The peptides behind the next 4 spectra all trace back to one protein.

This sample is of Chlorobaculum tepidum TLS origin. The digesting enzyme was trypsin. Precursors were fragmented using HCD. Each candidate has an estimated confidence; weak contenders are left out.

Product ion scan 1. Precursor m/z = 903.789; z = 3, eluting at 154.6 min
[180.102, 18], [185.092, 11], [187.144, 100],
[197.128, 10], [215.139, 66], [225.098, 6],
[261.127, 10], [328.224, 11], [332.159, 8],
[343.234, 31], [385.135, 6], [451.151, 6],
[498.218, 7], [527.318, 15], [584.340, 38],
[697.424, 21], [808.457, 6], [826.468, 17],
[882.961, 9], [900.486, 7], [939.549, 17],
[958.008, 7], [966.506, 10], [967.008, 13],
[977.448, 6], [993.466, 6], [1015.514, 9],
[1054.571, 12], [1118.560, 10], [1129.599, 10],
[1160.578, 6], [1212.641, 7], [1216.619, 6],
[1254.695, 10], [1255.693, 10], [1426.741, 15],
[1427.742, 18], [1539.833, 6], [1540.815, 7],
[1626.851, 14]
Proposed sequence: TLIM[+15.9949]STDPAHSLGDSLDIELGPSPVK
Probability: 0.99
Matched peaks:
* 185.092 = int(PS)
* 187.144 = a2
* 197.128 = b2-H2O
* 215.139 = b2
* 225.098 = int(HS)
* 261.127 = int(IM[+15.9949])
* 328.224 = b3
* 343.234 = y3
* 451.151 = int(M[+15.9949]STD)
* 527.318 = y5
* 584.340 = y6
* 697.424 = y7
* 808.457 = y8-H2O
* 826.468 = y8
* 939.549 = y9
* 966.506 = y19++
* 967.008 = y19++ isotope
* 1015.514 = y20-NH3++
* 1054.571 = y10
* 1254.695 = y12
* 1255.693 = y12 isotope
* 1426.741 = y14
* 1427.742 = y14 isotope
* 1539.833 = y15
* 1626.851 = y16

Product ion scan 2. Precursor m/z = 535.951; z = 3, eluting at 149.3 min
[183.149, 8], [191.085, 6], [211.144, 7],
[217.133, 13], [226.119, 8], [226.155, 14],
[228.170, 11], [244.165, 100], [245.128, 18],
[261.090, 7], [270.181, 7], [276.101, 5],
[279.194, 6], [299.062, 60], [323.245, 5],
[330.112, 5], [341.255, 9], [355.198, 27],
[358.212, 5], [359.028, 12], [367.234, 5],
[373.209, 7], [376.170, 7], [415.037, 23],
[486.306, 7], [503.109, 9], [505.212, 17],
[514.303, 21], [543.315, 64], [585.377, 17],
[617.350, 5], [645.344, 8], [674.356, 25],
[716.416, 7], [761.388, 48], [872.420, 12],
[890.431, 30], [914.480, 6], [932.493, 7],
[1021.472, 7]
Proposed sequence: VKLPFMESMGLEPK
Probability: 0.99
Matched peaks:
* 211.144 = b2-NH3
* 217.133 = int(PF-CO)
* 226.155 = y2-H2O
* 228.170 = b2
* 244.165 = y2
* 245.128 = int(PF)
* 261.090 = int(ME)
* 276.101 = int(SMG)
* 323.245 = b3-H2O
* 341.255 = b3
* 355.198 = y3-H2O
* 358.212 = int(LPF)
* 373.209 = y3
* 376.170 = int(PFM)
* 486.306 = int(KLPF)
* 505.212 = int(PFME)
* 543.315 = y5
* 585.377 = b5
* 674.356 = y6
* 716.416 = b6
* 761.388 = y7
* 872.420 = y8-H2O
* 890.431 = y8
* 914.480 = b8-H2O
* 932.493 = b8
* 1021.472 = y9

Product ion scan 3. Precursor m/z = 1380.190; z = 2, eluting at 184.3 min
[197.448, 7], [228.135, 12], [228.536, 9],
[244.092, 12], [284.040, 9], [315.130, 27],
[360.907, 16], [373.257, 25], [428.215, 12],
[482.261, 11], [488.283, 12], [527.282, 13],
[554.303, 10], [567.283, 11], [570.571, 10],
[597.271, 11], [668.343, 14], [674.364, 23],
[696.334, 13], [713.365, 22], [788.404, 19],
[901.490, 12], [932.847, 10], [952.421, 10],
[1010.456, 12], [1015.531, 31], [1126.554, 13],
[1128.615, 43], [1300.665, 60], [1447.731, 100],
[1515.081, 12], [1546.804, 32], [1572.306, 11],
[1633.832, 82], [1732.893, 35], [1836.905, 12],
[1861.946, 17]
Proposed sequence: VAENLWGQEVSVFGDLNLNWDVVR
Probability: 0.99
Matched peaks:
* 228.135 = int(NL)
* 244.092 = int(EN)
* 315.130 = int(AEN)
* 373.257 = y3
* 428.215 = int(AENL)
* 488.283 = y4
* 527.282 = b5
* 674.364 = y5
* 696.334 = b6-NH3
* 713.365 = b6
* 788.404 = y6
* 901.490 = y7
* 1010.456 = b9-NH3
* 1015.531 = y8
* 1126.554 = b10
* 1128.615 = y9
* 1300.665 = y11
* 1447.731 = y12
* 1546.804 = y13
* 1633.832 = y14
* 1732.893 = y15
* 1861.946 = y16

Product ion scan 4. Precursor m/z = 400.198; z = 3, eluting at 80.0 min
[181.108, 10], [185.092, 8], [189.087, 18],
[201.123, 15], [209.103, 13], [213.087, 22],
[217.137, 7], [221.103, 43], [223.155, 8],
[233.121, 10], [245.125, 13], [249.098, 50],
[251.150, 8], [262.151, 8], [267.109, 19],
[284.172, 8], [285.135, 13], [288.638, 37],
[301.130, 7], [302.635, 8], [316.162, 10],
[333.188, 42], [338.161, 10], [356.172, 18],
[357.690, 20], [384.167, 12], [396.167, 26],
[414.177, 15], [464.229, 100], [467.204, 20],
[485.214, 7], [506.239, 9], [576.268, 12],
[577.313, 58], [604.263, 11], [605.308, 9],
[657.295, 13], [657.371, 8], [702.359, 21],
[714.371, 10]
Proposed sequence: EHFAHLMASR
Probability: 0.99
Matched peaks:
* 181.108 = int(AH-CO)
* 209.103 = int(AH)
* 223.155 = int(HL-CO)
* 245.125 = y2-NH3
* 249.098 = b2-H2O
* 251.150 = int(HL)
* 262.151 = y2
* 267.109 = b2
* 285.135 = int(HF)
* 302.635 = b5-H2O++
* 316.162 = y3-NH3
* 333.188 = y3
* 356.172 = int(HFA)
* 357.690 = y6++
* 396.167 = b3-H2O
* 414.177 = b3
* 464.229 = y4
* 467.204 = b4-H2O
* 485.214 = b4
* 577.313 = y5
* 604.263 = b5-H2O
* 714.371 = y6

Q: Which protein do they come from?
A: arsenite-transporting ATPase (CT0980, Q8KDR5).

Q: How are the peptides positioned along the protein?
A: TLIMSTDPAHSLGDSLDIELGPSPVK (32-57), VAENLWGQEVSVFGDLNLNWDVVR (58-81), EHFAHLMASR (82-91), VKLPFMESMGLEPK (335-348).

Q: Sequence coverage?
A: 74 of 395 amino acid residues (19%).